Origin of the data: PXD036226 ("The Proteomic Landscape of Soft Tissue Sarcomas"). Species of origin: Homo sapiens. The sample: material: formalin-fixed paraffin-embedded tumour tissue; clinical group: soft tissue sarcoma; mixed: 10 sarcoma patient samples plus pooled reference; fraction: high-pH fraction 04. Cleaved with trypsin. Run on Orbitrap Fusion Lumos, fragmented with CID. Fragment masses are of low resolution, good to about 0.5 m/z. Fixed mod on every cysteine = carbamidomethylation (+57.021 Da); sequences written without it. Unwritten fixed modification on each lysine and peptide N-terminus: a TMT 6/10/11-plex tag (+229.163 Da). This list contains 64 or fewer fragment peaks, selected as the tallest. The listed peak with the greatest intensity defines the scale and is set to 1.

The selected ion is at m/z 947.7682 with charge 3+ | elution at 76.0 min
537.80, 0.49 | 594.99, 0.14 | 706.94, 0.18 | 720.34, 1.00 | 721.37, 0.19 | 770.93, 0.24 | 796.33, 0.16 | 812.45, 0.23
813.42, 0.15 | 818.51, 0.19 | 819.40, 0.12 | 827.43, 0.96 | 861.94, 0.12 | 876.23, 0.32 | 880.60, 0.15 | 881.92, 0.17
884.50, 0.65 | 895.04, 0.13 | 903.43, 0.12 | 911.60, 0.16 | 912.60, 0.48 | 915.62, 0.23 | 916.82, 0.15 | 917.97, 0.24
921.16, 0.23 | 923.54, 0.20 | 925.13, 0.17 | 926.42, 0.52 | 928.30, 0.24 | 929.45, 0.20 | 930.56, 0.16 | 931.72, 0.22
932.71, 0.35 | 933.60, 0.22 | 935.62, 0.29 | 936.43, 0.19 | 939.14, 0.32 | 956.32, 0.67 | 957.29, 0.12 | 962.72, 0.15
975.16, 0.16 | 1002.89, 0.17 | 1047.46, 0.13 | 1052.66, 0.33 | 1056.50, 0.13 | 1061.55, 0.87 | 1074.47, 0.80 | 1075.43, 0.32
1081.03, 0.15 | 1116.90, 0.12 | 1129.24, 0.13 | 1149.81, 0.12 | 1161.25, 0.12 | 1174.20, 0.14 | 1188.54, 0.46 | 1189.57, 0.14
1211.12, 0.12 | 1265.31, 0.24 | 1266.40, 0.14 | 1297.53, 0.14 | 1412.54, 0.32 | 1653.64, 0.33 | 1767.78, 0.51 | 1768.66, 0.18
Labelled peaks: y(6) (720.34), y(8) +GV (876.23), y(10) +PT (1074.47), y(10)++ (537.80), y(11) +N (1188.54), y(11)++ (594.99), y(16)++ (895.04), b(4) (796.33), b(5) +C (956.32), b(9) (1412.54), b(10)++ +Q (770.93), b(11) +L (1653.64), b(11)++ (827.43), b(12) +N (1767.78), b(12)++ (884.50), b(13)++ +P (932.71), b(16)++ +TGV (1061.55), y(10)-H2O (1056.50), b(11)-H2O++ (818.51), b(15)-H2O++ (1002.89), b(16)-H2O++ (1052.66), a(5) (928.30), y(6) isotope (721.37), b(5) isotope (957.29), y(10) isotope (1075.43), y(11) isotope (1189.57), b(12) isotope (1768.66)
Plausible peptides: {"YECNCPPDFQLNPTGVGCVDNR": "probable, 90%"}
Calculated mass: 2840.2519 Da
Precursor mass error: +10.8 ppm
Explained intensity: 59%
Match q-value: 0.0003
Taxon: Homo sapiens
Observed mass: 2840.283 Da